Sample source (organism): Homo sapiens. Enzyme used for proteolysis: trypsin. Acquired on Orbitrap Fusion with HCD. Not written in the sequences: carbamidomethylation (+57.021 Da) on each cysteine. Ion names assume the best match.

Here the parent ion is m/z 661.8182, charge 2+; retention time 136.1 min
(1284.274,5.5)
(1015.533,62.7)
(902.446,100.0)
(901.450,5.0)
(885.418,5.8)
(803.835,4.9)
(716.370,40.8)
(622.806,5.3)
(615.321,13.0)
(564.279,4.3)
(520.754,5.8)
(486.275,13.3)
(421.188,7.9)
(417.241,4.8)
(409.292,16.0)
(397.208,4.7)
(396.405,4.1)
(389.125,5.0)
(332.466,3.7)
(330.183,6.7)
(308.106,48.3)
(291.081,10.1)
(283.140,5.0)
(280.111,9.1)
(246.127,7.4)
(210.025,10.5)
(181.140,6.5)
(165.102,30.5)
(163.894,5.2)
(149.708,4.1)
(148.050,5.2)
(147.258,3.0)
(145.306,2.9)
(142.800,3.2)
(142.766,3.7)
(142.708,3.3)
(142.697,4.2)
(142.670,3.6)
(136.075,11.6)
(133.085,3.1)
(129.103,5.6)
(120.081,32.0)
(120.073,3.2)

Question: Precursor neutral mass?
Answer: 1321.622 Da. Working: subtract the proton mass 1.00728 from the m/z, then multiply by 2.

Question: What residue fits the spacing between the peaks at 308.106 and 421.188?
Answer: gap=113.082; residue=leucine or isoleucine (L/I); residue mass=113.084

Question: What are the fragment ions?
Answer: 120.081 is immonium F | 181.140 is y1 | 280.111 is a2 | 308.106 is b2 | 421.188 is b3 | 486.275 is y4 | 615.321 is y5 | 716.370 is y6 | 885.418 is y7-NH3 | 902.446 is y7 | 1015.533 is y8

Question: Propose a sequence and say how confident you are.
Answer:
- FCIWTESAFR(+6.02), 99%